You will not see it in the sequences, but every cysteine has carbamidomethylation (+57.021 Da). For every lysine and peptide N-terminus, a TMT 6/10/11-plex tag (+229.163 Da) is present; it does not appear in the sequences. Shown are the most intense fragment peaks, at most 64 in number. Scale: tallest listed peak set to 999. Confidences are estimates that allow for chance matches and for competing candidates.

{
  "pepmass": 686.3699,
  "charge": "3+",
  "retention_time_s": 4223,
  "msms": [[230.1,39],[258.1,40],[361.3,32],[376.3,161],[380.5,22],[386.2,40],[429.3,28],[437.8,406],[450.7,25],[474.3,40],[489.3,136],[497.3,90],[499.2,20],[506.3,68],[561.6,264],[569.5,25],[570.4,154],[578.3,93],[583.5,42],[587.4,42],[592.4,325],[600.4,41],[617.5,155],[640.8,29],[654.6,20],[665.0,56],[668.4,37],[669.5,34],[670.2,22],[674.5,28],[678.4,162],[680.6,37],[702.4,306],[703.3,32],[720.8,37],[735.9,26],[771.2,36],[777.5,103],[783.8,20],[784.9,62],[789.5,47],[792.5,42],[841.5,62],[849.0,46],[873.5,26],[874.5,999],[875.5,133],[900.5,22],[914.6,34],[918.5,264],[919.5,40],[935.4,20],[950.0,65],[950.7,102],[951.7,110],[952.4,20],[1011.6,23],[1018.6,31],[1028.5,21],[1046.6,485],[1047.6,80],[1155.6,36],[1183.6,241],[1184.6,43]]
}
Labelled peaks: 376.3: y1 +K, 489.3: y2 +L, 617.5: y3 +Q, 777.5: y4 +C, 874.5: y5 +P, 437.8: y5²⁺, 1011.6: y6 +H, 506.3: y6²⁺, 570.4: y7²⁺ +Q, 678.4: y9²⁺ +SE, 735.9: y10²⁺ +D, 792.5: y11²⁺ +L, 849.0: y12²⁺ +L, 361.3: b1 +M, 474.3: b2 +L, 587.4: b3 +L, 702.4: b4 +D, 789.5: b5 +S, 918.5: b6 +E, 1046.6: b7 +Q, 1183.6: b8 +H, 592.4: b8²⁺, 640.8: b9²⁺ +P, 720.8: b10²⁺ +C, 784.9: b11²⁺ +Q, 841.5: b12²⁺ +L, 600.4: y3-NH3, 900.5: b6-H2O, 1028.5: b7-H2O, 703.3: b4 iso1, 875.5: y5 iso1, 919.5: b6 iso1, 1047.6: b7 iso1, 1184.6: b8 iso1
Candidate peptides:
1. MLLDSEQHPCQLK - firm, 99%
Chemical formula: C83[13C]8H151N21[15N]2O26S2; Mass error: +1.3 ppm; Share of listed intensity explained: 77%; Cleavages seen: 12 of 12; Protein match: Pyrroline-5-carboxylate reductase 2 (PYCR2, Q96C36); Organism: Homo sapiens; Observed mass: 2056.088 Da; Order not fixed by the main ion series: none

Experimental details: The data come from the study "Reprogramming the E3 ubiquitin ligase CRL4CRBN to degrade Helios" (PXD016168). The biological source of the sample is Homo sapiens. Recorded for this sample: run type: fraction series; strain: Jurkat; material: cells; health: T-cell acute lymphoblastic leukemia cell line; time: 4 hours; tmt channels: vehicle (DMSO) x3, ALV1 1 µM, ALV2 1 µM; fraction: 3. The enzyme used for digestion was trypsin. The spectra come from Orbitrap Fusion Lumos, and fragmentation was by CID. Low-resolution MS/MS; allow 0.5 m/z on fragment masses.